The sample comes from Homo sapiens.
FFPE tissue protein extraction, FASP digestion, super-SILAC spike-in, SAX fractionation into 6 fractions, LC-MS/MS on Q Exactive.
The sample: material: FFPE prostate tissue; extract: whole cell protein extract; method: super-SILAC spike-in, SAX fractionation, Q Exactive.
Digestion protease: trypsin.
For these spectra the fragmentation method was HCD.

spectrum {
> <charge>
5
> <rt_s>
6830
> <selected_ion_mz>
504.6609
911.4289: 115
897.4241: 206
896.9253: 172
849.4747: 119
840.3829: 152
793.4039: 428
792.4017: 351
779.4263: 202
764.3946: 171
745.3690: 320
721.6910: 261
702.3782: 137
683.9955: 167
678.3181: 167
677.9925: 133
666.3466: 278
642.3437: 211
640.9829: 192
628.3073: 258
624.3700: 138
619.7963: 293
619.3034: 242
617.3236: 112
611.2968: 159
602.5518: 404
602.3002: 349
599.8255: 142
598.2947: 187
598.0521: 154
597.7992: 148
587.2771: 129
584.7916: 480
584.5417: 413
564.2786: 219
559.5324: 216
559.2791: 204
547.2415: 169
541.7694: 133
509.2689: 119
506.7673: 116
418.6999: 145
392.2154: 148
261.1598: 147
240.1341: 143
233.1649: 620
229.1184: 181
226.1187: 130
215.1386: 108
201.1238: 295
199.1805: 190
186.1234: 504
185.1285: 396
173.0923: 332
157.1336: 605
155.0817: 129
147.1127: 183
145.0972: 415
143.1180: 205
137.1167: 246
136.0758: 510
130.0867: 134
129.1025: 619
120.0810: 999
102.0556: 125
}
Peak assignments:
- 147.11: y1 +K
- 418.70: y7++
- 611.30: y11++
- 840.38: y15++
- 896.93: y16++ +L
- 640.98: y17+++ +K
- 684.00: y18+++ +Q(+0.98)
- 721.69: y19+++ +L
- 745.37: y20+++ +A
- 185.13: b2 +LA
- 129.10: y1-H2O
- 130.09: y1-NH3
- 157.13: a2
- 102.06: Imm-E
- 897.42: y16++ iso1
Candidate peptides:
* LATALQ(+0.98)KLEEAEKAADESERGMK (75%)
* LATALQKLEEAEKAADESERGMK with an M+1 precursor (20%)
A deamidated peptide is hard to tell from a heavier isotope of the unmodified one.